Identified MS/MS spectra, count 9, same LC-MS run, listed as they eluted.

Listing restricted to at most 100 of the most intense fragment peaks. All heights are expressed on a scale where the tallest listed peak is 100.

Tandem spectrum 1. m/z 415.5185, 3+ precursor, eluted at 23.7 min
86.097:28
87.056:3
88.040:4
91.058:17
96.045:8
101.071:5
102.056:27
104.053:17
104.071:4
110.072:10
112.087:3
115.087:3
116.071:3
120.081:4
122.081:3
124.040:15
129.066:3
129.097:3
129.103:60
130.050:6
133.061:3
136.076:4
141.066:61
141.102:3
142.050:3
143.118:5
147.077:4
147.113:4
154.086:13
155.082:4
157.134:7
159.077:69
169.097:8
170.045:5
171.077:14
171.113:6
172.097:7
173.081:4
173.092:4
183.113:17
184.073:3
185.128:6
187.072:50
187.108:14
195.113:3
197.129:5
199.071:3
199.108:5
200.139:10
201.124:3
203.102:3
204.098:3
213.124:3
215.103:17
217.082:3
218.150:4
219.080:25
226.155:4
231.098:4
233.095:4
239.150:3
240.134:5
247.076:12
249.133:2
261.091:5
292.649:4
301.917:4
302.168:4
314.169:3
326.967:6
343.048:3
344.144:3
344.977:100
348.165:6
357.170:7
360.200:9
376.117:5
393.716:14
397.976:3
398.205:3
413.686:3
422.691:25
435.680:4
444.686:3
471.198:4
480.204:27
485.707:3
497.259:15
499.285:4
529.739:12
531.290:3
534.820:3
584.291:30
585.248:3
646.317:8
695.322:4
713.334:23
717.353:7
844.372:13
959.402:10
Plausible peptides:
1) GEVDMESHRNA | 0.99
From protein: CD99 antigen (CD99, P14209)
Position in protein: 162-172
Peak assignments: Imm-N = 87.056 | Imm-D = 88.040 | Imm-E = 102.056 | Imm-M = 104.053 | Imm-H = 110.072 | Imm-R-NH3 = 112.087 | a2 = 159.077 | b2 = 187.072 | y2 = 204.098 | y4(2+) = 249.133 | y5(2+) = 292.649 | internal EVD = 344.144 | y6-H2O(2+) = 348.165 | y6(2+) = 357.170 | y3 = 360.200 | internal DME = 376.117 | y7-H2O(2+) = 413.686 | y7(2+) = 422.691 | y8-H2O(2+) = 471.198 | y8(2+) = 480.204 | y4 = 497.259 | y9(2+) = 529.739 | y5 = 584.291 | y6-H2O = 695.322 | y6 = 713.334 | y7 = 844.372 | y8 = 959.402

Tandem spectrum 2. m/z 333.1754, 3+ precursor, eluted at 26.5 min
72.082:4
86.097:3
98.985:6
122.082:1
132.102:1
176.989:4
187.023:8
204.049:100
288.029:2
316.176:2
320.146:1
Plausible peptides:
1) REHTDQVL | 0.90
From protein: F-box/WD repeat-containing protein 5 (FBXW5, Q969U6)
Position in protein: 89-96
Peak assignments: Imm-V = 72.082 | Imm-L/I = 86.097 | y1 = 132.102 | b5(2+) = 320.146

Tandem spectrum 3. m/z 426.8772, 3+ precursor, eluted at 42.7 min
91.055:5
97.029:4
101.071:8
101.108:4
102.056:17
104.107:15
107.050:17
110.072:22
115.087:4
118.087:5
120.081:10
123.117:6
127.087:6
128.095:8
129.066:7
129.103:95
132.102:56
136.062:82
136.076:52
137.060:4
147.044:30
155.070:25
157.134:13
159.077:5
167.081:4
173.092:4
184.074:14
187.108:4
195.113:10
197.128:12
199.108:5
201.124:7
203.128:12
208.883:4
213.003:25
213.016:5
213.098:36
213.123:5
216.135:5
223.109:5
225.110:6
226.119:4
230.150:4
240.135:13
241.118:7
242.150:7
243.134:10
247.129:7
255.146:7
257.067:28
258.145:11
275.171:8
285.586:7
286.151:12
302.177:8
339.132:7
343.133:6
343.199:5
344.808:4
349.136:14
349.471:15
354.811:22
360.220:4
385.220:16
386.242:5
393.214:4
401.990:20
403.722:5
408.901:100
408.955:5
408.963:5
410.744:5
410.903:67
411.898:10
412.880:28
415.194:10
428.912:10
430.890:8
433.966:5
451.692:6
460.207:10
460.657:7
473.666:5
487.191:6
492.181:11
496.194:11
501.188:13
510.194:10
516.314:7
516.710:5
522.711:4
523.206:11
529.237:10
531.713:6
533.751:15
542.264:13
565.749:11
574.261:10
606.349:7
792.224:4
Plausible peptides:
1) REENSM(+15.99)RLDL | 0.90
From protein: Leucine-rich repeat protein SHOC-2 (SHOC2, Q9UQ13)
Position in protein: 98-107
Peak assignments: Imm-E = 102.056 | y1 = 132.102 | y2 = 247.129 | b2 = 286.151 | b3 = 415.194 | b7-NH3(2+) = 451.692 | b7(2+) = 460.207 | y4 = 516.314 | b4 = 529.237 | b9-NH3(2+) = 565.749 | b9(2+) = 574.261

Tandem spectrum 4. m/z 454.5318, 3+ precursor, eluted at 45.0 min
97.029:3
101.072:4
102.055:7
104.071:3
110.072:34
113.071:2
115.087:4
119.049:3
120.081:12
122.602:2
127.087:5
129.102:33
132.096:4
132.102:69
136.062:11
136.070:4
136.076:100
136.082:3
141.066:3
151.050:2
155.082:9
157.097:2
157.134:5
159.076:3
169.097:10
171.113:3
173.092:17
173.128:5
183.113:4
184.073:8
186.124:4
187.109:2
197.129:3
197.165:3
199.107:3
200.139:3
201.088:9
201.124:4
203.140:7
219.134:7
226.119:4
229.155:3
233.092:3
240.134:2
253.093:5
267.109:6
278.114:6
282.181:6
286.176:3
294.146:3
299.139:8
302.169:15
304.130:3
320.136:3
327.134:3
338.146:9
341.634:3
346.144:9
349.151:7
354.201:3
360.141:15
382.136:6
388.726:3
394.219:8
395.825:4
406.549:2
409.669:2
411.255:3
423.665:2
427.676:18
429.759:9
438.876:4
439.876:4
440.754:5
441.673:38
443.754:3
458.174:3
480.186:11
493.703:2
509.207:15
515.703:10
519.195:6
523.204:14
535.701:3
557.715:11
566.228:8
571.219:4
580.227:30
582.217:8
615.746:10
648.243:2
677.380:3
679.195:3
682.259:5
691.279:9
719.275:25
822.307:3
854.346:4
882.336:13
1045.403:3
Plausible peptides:
1) AEHDEHYYNAI | 0.99
From protein: RNA polymerase-associated protein CTR9 homolog (CTR9, Q6PD62)
Position in protein: 485-495
Peak assignments: Imm-E = 102.055 | Imm-H = 110.072 | y1 = 132.102 | Imm-Y = 136.076 | a2 = 173.092 | b2 = 201.088 | y2 = 203.140 | internal HD = 253.093 | internal EH = 267.109 | internal YN = 278.114 | internal YY-CO = 299.139 | b3-H2O = 320.136 | internal YY = 327.134 | b3 = 338.146 | internal YNA = 349.151 | b6(2+) = 360.141 | internal EHD = 382.136 | b7(2+) = 441.673 | internal HDEH = 519.195 | b8(2+) = 523.204 | b9-H2O(2+) = 571.219 | b9(2+) = 580.227 | b5 = 582.217 | b10(2+) = 615.746 | a6 = 691.279 | b6 = 719.275 | a7 = 854.346 | b7 = 882.336 | b8 = 1045.403

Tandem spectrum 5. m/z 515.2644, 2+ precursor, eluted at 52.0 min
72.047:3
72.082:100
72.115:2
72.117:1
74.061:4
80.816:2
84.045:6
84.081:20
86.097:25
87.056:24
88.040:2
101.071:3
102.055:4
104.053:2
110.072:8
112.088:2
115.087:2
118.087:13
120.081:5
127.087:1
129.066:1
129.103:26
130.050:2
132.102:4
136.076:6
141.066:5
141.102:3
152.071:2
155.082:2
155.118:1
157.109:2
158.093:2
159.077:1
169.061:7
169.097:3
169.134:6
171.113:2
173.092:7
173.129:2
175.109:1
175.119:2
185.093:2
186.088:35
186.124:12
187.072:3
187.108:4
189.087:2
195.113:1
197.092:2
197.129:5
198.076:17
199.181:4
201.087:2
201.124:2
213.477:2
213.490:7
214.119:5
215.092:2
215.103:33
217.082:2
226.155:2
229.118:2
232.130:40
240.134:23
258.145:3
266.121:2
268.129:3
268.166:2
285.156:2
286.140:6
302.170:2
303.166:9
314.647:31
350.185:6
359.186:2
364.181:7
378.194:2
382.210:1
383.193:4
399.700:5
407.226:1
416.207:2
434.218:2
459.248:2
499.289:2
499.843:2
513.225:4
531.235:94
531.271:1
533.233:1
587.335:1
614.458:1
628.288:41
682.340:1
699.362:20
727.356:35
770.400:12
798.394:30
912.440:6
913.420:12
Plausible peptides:
1) RMAGDPVANV | 0.99
From protein: Serine/threonine-protein phosphatase 2A 65 kDa regulatory subunit A alpha isoform (PPP2R1A, P30153)
Position in protein: 527-536
Peak assignments: Imm-V = 72.082 | Imm-N = 87.056 | Imm-D = 88.040 | internal AG-CO = 101.071 | Imm-M = 104.053 | Imm-R-NH3 = 112.088 | y1 = 118.087 | internal AG = 129.066 | internal AN-CO = 158.093 | internal PV-CO = 169.134 | internal VA = 171.113 | internal AN = 186.088 | internal PV = 197.129 | y2-H2O = 214.119 | y2-NH3 = 215.103 | y2 = 232.130 | b5(2+) = 266.121 | internal PVA = 268.166 | y3-H2O = 285.156 | y3-NH3 = 286.140 | y3 = 303.166 | b6(2+) = 314.647 | b3 = 359.186 | b7(2+) = 364.181 | internal PVAN = 382.210 | internal DPVA = 383.193 | b8(2+) = 399.700 | b4 = 416.207 | y5 = 499.289 | b5-H2O = 513.225 | b5 = 531.235 | b6 = 628.288 | a7 = 699.362 | b7 = 727.356 | a8 = 770.400 | b8 = 798.394 | b9 = 912.440

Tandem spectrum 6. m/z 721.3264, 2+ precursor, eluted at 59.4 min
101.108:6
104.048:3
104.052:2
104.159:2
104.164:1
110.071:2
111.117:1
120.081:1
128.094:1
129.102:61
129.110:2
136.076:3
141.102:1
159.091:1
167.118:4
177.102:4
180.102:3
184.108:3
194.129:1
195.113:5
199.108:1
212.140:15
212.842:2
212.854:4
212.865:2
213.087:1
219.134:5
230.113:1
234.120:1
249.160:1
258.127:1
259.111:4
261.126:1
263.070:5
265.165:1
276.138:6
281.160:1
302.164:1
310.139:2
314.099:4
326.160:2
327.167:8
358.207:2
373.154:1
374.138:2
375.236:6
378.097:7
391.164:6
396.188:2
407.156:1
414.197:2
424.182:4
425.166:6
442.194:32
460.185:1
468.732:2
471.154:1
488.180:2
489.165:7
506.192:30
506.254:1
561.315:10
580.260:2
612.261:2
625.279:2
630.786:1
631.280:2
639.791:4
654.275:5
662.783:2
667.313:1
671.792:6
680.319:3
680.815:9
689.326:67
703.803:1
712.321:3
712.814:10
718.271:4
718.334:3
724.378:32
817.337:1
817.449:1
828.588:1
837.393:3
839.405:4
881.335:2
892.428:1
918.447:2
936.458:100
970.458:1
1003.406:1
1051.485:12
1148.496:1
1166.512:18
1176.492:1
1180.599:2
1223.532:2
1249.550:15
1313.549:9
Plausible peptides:
1) KM(+15.99)DDPDYWRTV | 0.99
From protein: Ribosome biogenesis protein BOP1 (BOP1, Q14137)
Position in protein: 175-185
Peak assignments: a1 = 101.108 | Imm-M = 104.052 | Imm-Y = 136.076 | Imm-W = 159.091 | b2-CH4SO = 212.140 | internal DP = 213.087 | y2 = 219.134 | b2-H2O = 258.127 | b2-NH3 = 259.111 | internal M(+15.99)D = 263.070 | b2 = 276.138 | b3-CH4SO = 327.167 | y3-NH3 = 358.207 | b3-H2O = 373.154 | b3-NH3 = 374.138 | y3 = 375.236 | internal M(+15.99)DD = 378.097 | b3 = 391.164 | b4-CH4SO = 442.194 | y7(2+) = 468.732 | b4-H2O = 488.180 | b4-NH3 = 489.165 | b4 = 506.192 | internal YWR = 506.254 | y4 = 561.315 | b9(2+) = 612.261 | b10-NH3(2+) = 654.275 | b10(2+) = 662.783 | precursor-CH4SO(2+) = 689.326 | precursor-H2O(2+) = 712.321 | precursor-NH3(2+) = 712.814 | b6 = 718.271 | internal PDYWR = 718.334 | y5 = 724.378 | b7-CH4SO = 817.337 | y6 = 839.405 | b7 = 881.335 | y7-H2O = 918.447 | y7 = 936.458 | y8 = 1051.485 | y9-H2O = 1148.496 | y9 = 1166.512 | y10-CH4SO = 1249.550 | y10 = 1313.549

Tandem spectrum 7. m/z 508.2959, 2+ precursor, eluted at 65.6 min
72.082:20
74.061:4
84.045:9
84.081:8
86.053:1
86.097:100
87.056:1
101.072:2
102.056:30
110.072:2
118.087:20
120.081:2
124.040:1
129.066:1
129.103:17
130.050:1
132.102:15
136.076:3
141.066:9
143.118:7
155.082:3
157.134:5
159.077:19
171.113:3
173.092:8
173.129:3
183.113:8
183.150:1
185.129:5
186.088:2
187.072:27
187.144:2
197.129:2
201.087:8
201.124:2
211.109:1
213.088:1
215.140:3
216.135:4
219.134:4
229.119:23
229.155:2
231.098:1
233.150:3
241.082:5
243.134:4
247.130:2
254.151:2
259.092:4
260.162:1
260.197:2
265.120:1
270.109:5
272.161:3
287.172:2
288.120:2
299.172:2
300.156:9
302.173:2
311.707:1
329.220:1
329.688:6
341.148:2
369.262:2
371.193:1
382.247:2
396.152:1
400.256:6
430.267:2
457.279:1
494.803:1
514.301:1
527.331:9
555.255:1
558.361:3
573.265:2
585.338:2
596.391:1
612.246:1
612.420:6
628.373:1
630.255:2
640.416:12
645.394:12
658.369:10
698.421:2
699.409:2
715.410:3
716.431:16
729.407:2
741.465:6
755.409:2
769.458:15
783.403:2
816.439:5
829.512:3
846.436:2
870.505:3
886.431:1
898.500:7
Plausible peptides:
1) GEIASKIGQL | 0.99
From protein: Protein SCAI (SCAI, Q8N9R8)
Position in protein: 124-133
Peak assignments: Imm-E-H2O = 84.045 | Imm-K-NH3 = 84.081 | Imm-L/I = 86.097 | Imm-Q = 101.072 | Imm-E = 102.056 | y1 = 132.102 | a2 = 159.077 | b2 = 187.072 | y2-NH3 = 243.134 | y2 = 260.162 | a3 = 272.161 | internal ASK = 287.172 | y3-H2O = 299.172 | b3 = 300.156 | internal SKI = 329.220 | b4 = 371.193 | internal IASK = 400.256 | y4 = 430.267 | y5 = 558.361 | y6-NH3 = 628.373 | y6 = 645.394 | y7-H2O = 698.421 | b7 = 699.409 | y7 = 716.431 | y8 = 829.512

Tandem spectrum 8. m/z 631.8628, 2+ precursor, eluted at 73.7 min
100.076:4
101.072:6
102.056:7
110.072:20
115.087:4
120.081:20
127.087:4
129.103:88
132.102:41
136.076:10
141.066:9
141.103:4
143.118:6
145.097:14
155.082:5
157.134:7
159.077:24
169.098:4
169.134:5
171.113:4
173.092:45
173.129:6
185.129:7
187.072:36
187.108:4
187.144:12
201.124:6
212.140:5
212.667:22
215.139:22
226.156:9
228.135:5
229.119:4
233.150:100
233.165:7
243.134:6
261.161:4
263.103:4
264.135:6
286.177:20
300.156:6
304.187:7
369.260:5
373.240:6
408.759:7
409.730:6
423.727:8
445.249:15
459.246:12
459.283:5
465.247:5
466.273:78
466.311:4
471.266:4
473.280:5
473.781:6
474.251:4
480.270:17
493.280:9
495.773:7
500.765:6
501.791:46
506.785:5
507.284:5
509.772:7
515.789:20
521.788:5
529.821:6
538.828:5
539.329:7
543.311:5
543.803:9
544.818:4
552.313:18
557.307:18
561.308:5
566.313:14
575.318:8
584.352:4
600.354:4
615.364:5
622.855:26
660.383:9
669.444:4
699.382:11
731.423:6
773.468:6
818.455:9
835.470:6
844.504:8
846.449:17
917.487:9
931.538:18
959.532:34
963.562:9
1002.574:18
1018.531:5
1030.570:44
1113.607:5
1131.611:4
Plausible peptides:
1) GEIKRDFIATL | 0.99
From protein: Microtubule-associated protein 4 (MAP4, P27816)
Position in protein: 19-29
Peak assignments: Imm-E = 102.056 | Imm-F = 120.081 | y1 = 132.102 | internal AT-CO = 145.097 | internal AT-H2O = 155.082 | internal IA-CO = 157.134 | a2 = 159.077 | internal AT = 173.092 | internal IA = 185.129 | b2 = 187.072 | y2-H2O = 215.139 | y2 = 233.150 | internal FI-CO = 233.165 | internal EI = 243.134 | internal FI = 261.161 | internal DF = 263.103 | y3-H2O = 286.177 | b3 = 300.156 | y3 = 304.187 | b7(2+) = 423.727 | b8-H2O(2+) = 471.266 | y8-H2O(2+) = 473.280 | y8-H2O(2+)+i = 473.781 | b8(2+) = 480.270 | b9-H2O(2+) = 506.785 | b9-H2O(2+)+i = 507.284 | b9(2+) = 515.789 | y9-H2O(2+) = 529.821 | y9(2+) = 538.828 | b10-H2O(2+) = 557.307 | b10(2+) = 566.313 | b5 = 584.352 | precursor-H2O(2+) = 622.855 | b6 = 699.382 | a7 = 818.455 | y7 = 835.470 | b7 = 846.449 | a8 = 931.538 | b8 = 959.532 | y8 = 963.562 | a9 = 1002.574 | b9 = 1030.570 | b10-H2O = 1113.607 | b10 = 1131.611

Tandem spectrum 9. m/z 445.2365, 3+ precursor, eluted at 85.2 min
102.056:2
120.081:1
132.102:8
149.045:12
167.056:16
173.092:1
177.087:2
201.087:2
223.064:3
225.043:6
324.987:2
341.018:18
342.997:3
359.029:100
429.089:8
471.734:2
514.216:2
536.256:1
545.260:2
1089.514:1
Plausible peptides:
1) AEAHRFFTEIL | 0.90
From protein: Trafficking protein particle complex subunit 12 (TRAPPC12, Q8WVT3)
Position in protein: 637-647
Peak assignments: Imm-E = 102.056 | Imm-F = 120.081 | y1 = 132.102 | a2 = 173.092 | b2 = 201.087 | b8-H2O(2+) = 471.734 | b9-H2O(2+) = 536.256 | b9(2+) = 545.260 | b9 = 1089.514

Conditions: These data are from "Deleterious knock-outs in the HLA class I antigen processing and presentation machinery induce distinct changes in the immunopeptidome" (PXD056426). The sample was obtained from Homo sapiens. The study examines how knocking out single genes of the HLA class I antigen processing and presentation machinery (B2M, TAP1, TAP2, TAPBP, IRF2, PDIA3, ERAP1, GANAB, SPPL3, CANX, CALR) in isogenic HAP1 cells changes the presented immunopeptidome compared with wild type cells. Three biological replicates per clone were immunoprecipitated for HLA-I peptides and measured by DDA and DIA, alongside shotgun proteomics. Conditions of this sample: strain: HAP1; material: cultured cells; extract: HLA class I immunopeptides (W6/32 immunoprecipitation). Measurement was carried out with no protease digestion. Fragmentation by HCD; spectra measured on Q Exactive HF.